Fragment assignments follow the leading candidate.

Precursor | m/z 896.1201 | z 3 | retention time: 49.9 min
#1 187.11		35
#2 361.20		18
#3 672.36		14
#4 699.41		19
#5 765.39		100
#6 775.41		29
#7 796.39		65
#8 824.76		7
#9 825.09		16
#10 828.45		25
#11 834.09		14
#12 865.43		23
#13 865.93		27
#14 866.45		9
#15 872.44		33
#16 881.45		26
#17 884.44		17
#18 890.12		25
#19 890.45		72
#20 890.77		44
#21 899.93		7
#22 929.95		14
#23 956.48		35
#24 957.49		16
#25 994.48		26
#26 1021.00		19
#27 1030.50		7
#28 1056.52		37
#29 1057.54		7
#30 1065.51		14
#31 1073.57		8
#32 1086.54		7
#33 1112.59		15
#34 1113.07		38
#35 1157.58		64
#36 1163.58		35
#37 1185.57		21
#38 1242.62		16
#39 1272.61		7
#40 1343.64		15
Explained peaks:
| m/z | ion |
|---|---|
| 187.11 | y2+ |
| 699.41 | y7+ |
| 828.45 | y8+ |
| 957.49 | y9+ |
| 1086.54 | y10+ |
| 1157.58 | y11+ |
| 1272.61 | y12+ |
| 1343.64 | y13+ |
| 899.93 | y17++ |
| 956.48 | y18++ |
| 1021.00 | y19++ |
| 1056.52 | y20++ |
| 1113.07 | y21++ |
| 1163.58 | y22++ |
| 361.20 | b3+ |
| 775.41 | b7+ |
| 1073.57 | b10+ |
| 672.36 | b12++ |
| 765.39 | b14++ |
| 865.43 | b16++ |
| 929.95 | b17++ |
| 994.48 | b18++ |
| 1065.51 | b20++ |
| 1185.57 | b22-NH3++ |
| 890.12 | precursor-H2O+++ |
| 890.45 | precursor-NH3+++ |
Best match: FGRTLAEINANRADAEEEAATRIPA (confident, 99%)
Elemental formula: C113H184N36O40
Calculated monoisotopic mass: 2685.3471 Da
Error: -3.2 ppm
Explained intensity: 70%
From protein: Cytoplasmic dynein 1 intermediate chain 2 (DYNC1I2, Q13409)
Residues: 614-638

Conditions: Sample origin: Homo sapiens. Recorded for this sample: clinical group: rheumatoid arthritis; material: CD14+ monocytes; method: LC-MS/MS Q Exactive. The fragmentation method was HCD.